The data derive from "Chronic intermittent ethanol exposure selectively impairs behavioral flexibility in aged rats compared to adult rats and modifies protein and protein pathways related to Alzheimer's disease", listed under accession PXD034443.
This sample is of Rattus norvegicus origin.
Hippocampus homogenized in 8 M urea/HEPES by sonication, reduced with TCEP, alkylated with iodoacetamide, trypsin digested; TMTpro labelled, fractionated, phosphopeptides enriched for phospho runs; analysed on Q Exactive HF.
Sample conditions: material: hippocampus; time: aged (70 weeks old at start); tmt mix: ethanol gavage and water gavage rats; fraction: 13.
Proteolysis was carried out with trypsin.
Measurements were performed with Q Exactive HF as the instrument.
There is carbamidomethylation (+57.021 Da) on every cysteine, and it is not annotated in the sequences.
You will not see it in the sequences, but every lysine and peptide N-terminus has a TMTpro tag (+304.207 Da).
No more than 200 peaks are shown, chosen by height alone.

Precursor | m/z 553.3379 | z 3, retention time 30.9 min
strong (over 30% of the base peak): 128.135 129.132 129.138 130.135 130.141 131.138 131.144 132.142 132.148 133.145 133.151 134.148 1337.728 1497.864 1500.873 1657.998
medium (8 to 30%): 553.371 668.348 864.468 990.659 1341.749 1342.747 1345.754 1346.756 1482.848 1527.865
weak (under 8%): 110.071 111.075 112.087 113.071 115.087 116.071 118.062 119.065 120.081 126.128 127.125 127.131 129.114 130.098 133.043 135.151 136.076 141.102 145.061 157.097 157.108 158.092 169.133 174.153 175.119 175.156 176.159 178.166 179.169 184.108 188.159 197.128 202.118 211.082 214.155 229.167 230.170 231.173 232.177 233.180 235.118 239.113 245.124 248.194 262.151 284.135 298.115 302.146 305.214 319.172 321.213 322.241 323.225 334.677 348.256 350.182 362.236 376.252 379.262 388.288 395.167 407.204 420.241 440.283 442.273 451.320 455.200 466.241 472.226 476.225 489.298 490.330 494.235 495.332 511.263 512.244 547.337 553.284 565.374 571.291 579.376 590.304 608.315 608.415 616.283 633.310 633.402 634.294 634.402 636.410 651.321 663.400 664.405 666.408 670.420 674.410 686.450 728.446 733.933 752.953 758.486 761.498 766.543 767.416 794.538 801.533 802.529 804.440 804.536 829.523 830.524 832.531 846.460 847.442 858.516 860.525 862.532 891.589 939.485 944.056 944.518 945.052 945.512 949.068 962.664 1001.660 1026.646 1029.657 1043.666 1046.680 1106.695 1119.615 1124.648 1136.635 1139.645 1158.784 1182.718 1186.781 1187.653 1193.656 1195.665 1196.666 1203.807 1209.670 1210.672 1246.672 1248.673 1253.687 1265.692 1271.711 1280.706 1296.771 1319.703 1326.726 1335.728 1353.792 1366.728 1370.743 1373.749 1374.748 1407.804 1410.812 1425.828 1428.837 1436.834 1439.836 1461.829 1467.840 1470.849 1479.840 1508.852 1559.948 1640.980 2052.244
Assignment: GKPVPVH[+15.9949]GSR
Chance of being right: 0.35
Alternative assignments: anything else (prob. 0.65)
Ions assigned: Imm-H 110.071, Imm-H isotope 111.075, Imm-R-NH3 112.087, tag reporter 126.128, tag reporter 127.125, tag reporter 127.131, tag reporter 128.135, Imm-R 129.114, tag reporter 129.132, tag reporter 129.138, tag reporter 130.135, tag reporter 130.141, tag reporter 131.138, tag reporter 131.144, tag reporter 132.142, tag reporter 132.148, tag reporter 133.145, tag reporter 133.151, tag reporter 134.148, tag reporter 135.151, y1-H2O 157.108, y1-NH3 158.092, y1 175.119, y2-NH3 245.124, y2 262.151, y3-NH3 302.146, cleaved tag 305.214, y3 319.172, y6++ 334.677, b1 362.236, y4-NH3 455.200, y4 472.226, p-H2O+++ 547.337, y5 571.291, y6-NH3 651.321, y6 668.348, b7++ 670.420, b9-NH3++ 733.933, a2 766.543, y7 767.416, b2 794.538, y8-H2O 846.460, y8-NH3 847.442, y8 864.468, b3 891.589, a4 962.664, b4 990.659, a6 1158.784, b6 1186.781, y9 1296.771, p 1657.998